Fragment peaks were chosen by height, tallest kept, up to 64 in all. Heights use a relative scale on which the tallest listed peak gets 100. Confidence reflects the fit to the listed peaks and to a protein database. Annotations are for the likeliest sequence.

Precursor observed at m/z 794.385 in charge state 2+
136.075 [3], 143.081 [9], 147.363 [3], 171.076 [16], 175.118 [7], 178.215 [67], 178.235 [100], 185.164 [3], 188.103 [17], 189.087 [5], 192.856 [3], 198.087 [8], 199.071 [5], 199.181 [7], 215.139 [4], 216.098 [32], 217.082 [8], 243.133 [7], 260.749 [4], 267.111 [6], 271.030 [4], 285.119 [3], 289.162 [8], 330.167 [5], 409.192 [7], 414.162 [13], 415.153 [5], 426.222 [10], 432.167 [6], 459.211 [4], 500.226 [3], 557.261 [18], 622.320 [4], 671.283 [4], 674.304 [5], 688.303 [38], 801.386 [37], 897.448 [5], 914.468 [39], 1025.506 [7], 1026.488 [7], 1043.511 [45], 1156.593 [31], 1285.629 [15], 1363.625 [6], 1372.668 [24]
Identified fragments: 175.12: y1 +R, 289.16: y2 +N, 426.22: y3 +H, 557.26: y4 +M, 688.30: y5 +M, 801.39: y6 +L, 914.47: y7 +L, 1043.51: y8 +E, 1156.59: y9 +L, 1285.63: y10 +E, 1372.67: y11 +S, 216.10: b2 +NT, 432.17: b4 +SE, 674.30: b6 +LE, 409.19: y3-NH3, 671.28: y5-NH3, 897.45: y7-NH3, 1025.51: y8-H2O, 1026.49: y8-NH3, 198.09: b2-H2O, 199.07: b2-NH3, 285.12: b3-H2O, 414.16: b4-H2O, 188.10: a2, 171.08: internal TS-H2O, 189.09: internal TS, 215.14: internal EL-CO, 217.08: internal SE, 243.13: internal EL, 330.17: internal SEL, 459.21: internal SELE
Leading candidate: NTSELELLMMHNR (0.99)
Modified residues: none
Chemical formula: C65H110N20O22S2
Calculated monoisotopic mass: 1586.7545 Da
Backbone bonds with an ion: 11 of 12
Specificity: one end was not made by the enzyme
Order not shown by the fragments: N1-T2

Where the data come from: Derived from Arabidopsis thaliana. Digest: trypsin. Fragmentation was carried out by HCD.